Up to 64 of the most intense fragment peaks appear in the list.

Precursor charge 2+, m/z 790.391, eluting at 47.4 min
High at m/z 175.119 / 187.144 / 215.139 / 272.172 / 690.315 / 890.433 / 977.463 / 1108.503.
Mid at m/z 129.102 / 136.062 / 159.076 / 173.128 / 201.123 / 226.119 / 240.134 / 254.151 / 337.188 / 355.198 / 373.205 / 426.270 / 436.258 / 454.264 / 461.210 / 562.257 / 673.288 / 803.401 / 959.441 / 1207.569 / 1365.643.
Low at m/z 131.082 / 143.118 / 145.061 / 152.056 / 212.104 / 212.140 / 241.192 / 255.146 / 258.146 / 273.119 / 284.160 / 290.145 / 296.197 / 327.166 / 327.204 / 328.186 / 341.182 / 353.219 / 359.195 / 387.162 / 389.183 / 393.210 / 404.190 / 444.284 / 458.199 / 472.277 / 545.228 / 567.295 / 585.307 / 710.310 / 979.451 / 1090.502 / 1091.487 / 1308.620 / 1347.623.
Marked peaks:
175.119  y1
290.145  y2
404.190  y3
461.210  y4
562.257  y5
690.315  y6
803.401  y7
890.433  y8
977.463  y9
1108.503  y10
1207.569  y11
1308.620  y12
1365.643  y13
215.139  b2
373.205  b4
472.277  b5
273.119  y2-17
387.162  y3-17
545.228  y5-17
673.288  y6-17
1090.502  y10-18
1091.487  y10-17
1347.623  y13-18
254.151  b3-18
355.198  b4-18
454.264  b5-18
585.307  b6-18
187.144  a2
444.284  a5
131.082  int GT-28
159.076  int GT
173.128  int TV-28
201.123  int TV
240.134  int GTV-18
258.146  int GTV
389.183  int GTVM
Putative peptide: TLGTVMSSIQTGNDR [near certain]
Formula: C63H110N20O25S; Calculated mass: 1578.7672 Da; Explained intensity: 81%; Bonds covered: 13 of 14; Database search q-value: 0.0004; Protein match: Mast cell-expressed membrane protein 1 (Mcemp1, Q9D8U6); Protein positions: 141-155; Organism: Mus musculus; Residues whose order the peaks leave open: T1-L2

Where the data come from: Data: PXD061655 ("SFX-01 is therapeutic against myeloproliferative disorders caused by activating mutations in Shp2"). Biological source: Mus musculus. The digestion used trypsin. Measurements were performed with Q Exactive as the instrument.